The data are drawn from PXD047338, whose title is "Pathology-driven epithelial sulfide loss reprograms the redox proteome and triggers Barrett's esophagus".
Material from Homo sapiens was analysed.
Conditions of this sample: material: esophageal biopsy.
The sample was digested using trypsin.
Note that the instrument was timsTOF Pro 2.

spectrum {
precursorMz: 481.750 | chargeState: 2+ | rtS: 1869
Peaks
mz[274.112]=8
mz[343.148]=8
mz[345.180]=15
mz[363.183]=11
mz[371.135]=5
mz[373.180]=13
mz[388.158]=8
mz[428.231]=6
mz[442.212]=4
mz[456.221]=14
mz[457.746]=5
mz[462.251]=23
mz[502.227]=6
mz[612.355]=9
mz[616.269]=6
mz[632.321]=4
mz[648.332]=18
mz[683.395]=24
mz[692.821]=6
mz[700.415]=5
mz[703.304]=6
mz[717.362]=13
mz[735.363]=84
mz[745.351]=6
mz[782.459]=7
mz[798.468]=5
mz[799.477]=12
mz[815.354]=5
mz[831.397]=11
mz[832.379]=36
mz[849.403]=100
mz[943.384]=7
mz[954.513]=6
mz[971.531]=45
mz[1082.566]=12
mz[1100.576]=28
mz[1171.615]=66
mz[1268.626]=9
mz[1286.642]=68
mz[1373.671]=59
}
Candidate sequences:
1. INSWVESK (very strong, 99%)
Modified residues: none; Theoretical neutral mass: 961.4869 Da; Bond coverage: 5 of 7; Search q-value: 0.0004; From protein: Serpin B13 (SERPINB13, Q9UIV8); Residues: 148-155; Taxon: Homo sapiens
Interpreted peaks: y3 363.183, y4 462.251, y5 648.332, y6 735.363, y7 849.403, y3-H2O 345.180, y6-H2O 717.362, y7-H2O 831.397, y7-NH3 832.379, NSW internal 388.158, SWVE internal 502.227
Apparently also in the isolation window: ASDAEGDVAALNRR/3 at m/z 482.24, with y6 700.415, y9 971.531, y10 1100.576, y11 1171.615, y12 1286.642, y13 1373.671